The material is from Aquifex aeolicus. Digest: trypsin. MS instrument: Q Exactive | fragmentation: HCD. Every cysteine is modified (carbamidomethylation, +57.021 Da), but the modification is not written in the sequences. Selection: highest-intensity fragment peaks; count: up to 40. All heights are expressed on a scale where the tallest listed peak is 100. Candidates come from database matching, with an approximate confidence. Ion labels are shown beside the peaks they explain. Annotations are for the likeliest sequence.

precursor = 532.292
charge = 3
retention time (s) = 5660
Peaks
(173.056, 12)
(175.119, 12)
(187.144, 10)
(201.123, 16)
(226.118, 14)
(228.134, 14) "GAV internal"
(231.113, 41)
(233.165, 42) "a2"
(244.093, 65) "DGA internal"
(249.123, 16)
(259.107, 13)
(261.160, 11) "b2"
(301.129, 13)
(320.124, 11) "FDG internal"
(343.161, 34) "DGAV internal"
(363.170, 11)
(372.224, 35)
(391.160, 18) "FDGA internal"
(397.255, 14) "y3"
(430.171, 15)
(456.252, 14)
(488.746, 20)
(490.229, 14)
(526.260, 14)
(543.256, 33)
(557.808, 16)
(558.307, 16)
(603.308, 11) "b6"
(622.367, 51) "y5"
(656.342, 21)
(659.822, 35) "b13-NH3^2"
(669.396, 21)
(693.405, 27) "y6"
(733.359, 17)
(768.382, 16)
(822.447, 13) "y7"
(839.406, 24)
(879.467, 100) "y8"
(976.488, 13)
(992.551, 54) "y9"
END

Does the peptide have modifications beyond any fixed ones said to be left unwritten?
The answer is no.

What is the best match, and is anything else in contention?
IFDGAVIGEAPQHLK (prob. 0.99)

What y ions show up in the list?
y3, y5, y6, y7, y8 and y9.